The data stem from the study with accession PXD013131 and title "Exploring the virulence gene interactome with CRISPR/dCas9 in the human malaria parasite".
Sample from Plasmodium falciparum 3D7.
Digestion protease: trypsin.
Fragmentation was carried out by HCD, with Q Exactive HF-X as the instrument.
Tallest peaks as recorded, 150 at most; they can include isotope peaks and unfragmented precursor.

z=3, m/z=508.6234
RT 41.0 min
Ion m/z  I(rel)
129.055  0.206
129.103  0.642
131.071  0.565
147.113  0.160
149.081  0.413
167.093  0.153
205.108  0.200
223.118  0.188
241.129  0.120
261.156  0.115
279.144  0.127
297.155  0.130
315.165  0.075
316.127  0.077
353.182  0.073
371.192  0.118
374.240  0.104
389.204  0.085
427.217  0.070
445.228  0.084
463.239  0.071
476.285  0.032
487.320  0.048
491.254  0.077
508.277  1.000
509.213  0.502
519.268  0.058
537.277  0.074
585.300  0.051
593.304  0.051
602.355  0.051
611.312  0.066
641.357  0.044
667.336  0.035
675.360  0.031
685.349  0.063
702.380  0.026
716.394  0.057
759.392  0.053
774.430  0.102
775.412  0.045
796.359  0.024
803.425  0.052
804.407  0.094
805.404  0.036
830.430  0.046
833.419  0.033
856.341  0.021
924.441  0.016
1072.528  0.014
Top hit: IKLPNQNNDILNK (0.90)
Mods: none; Molecular formula: C66H114N20O21; Intensity explained: 20%; Bond coverage: 9 of 12; Protein: Signal recognition particle subunit SRP19 (PF3D7_1216300, Q8I5P4); Species: Plasmodium falciparum; Measured neutral mass: 1522.848 Da; Residues the ladder does not order: I1-L3, N5-Q6
Marked peaks: 129.103 (y_1-H2O); 147.113 (y_1); 261.156 (y_2); 374.240 (y_3); 487.320 (y_4); 519.268 (b_9++); 585.300 (y_10++); 602.355 (y_5); 716.394 (y_6); 830.430 (y_7); 1072.528 (y_9)